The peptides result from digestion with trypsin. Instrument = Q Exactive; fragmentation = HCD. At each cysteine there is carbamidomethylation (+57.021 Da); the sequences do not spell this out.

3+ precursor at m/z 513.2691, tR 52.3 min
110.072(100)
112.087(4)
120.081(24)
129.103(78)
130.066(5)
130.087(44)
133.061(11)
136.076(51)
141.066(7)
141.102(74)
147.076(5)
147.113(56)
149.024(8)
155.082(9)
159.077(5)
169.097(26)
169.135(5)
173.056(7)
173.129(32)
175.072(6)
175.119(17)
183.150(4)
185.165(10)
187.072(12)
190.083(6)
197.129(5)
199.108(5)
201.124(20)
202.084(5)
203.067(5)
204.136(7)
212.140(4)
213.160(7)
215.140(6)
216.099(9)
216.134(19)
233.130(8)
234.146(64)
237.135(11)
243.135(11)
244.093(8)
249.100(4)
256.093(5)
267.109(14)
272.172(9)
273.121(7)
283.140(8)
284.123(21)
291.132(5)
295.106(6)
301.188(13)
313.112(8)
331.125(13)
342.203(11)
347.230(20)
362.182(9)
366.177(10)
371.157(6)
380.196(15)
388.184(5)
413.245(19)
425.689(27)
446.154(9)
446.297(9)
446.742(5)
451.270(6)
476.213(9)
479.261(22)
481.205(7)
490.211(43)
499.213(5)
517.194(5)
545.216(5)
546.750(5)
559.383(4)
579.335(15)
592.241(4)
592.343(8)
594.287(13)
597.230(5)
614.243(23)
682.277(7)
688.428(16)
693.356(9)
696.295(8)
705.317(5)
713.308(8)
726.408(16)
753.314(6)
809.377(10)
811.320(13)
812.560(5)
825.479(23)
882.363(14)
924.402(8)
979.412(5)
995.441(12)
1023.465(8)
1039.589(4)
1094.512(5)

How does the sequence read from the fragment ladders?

A neutral mass of 1536.785 Da follows from the precursor at m/z 513.2691 with charge 3+.

The y series goes from the C-terminus, and its starting value is water plus a proton (19.018):
y1 147.113: +128.095 = K
y2 234.146: +87.033 = S
y3 347.230: +113.084 = L/I
y4 446.297: +99.067 = V
y5 559.383: +113.086 = L/I
y6 688.428: +129.045 = E
y7 825.479: +137.051 = H
y9 1039.589: +214.110 = a mass that would fit D + V
MH+ minus the last y ion: 498.20 = a gap of unknown composition

b fragments, read from the N-terminus, starting with one proton (1.007):
b2 169.097: +168.090 = a mass that would fit A + P
b3 284.123: +115.026 = D
b4 371.157: +87.034 = S
b5 499.213: +128.056 = Q
b6 614.243: +115.030 = D
b7 713.308: +99.065 = V
b9 979.412: +266.104 = a mass that would fit E + H

Putting the steps together: [168.090 Da]DSQDVHELVLSK. This is not a full sequence. Any L could be I.

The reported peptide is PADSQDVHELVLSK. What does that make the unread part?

168.090 Da is PA, whose residues add up to 168.090.
Whole peptide: calculated 1536.778 Da, measured 1536.785.

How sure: almost certain
Peaks accounted for: H immonium = 110.07, y1-18 = 129.10, y1-17 = 130.09, a2 = 141.10, y1 = 147.11, int AD-28 = 159.08, b2 = 169.10, int LS-28 = 173.13, int DS-28 = 175.07, int LV-28 = 185.17, int AD = 187.07, int LS = 201.12, int DS = 203.07, int LV = 213.16, y4-17^2 = 215.14, int SQ = 216.10, y2-18 = 216.13, y2 = 234.15, int VH = 237.14, int EL = 243.14, int QD = 244.09, int HE-18 = 249.10, int HE = 267.11, b3 = 284.12, int DSQ-18 = 313.11, int DSQ = 331.13, int ELV = 342.20, y3 = 347.23, int HEL-18 = 362.18, int VHE = 366.18, b4 = 371.16, int HEL = 380.20, y7^2 = 413.25, b8^2 = 425.69, int DSQD = 446.15, y4 = 446.30, int VHEL = 479.26, b5-18 = 481.21, b9^2 = 490.21, b5 = 499.21, b10^2 = 546.75, y5 = 559.38, b6 = 614.24, y6 = 688.43, b7-17 = 696.30, b7 = 713.31, y7 = 825.48, b9 = 979.41, y9 = 1039.59